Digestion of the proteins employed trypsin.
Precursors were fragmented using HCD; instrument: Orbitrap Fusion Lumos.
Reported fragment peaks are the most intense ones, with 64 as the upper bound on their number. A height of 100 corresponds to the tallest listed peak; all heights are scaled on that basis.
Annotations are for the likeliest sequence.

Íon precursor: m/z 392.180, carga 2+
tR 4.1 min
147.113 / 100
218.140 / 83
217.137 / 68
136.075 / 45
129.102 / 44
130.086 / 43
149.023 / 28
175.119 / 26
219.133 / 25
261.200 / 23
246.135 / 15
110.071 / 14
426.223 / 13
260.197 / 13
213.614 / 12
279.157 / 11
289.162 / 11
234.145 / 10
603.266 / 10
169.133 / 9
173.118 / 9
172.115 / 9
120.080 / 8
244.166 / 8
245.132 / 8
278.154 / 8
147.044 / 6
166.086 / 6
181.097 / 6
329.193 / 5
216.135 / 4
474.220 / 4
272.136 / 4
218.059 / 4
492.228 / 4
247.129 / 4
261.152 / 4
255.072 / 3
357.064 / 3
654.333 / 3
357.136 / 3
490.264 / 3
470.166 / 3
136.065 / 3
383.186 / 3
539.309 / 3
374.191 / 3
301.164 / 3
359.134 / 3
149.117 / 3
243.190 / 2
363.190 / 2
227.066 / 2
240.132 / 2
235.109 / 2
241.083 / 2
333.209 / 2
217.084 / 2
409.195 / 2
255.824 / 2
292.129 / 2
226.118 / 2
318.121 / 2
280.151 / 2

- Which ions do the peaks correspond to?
  147.113 (y1), 234.145 (y2), 363.190 (y3), 492.228 (y4), 235.109 (b2), 292.129 (b3), 129.102 (y1-H2O), 130.086 (y1-NH3), 216.135 (y2-H2O), 474.220 (y4-H2O), 120.080 (F immonium)

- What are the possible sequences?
  SFGEESK (90%)

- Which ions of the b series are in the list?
  b2 and b3.

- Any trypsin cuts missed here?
  There are none.

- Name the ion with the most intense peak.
  m/z 147.113: y1, the last residue (K), charge 1+.

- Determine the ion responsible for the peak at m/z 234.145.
  m/z 234.145 is due to y2, that is, the last 2 residues (SK), charge 1+.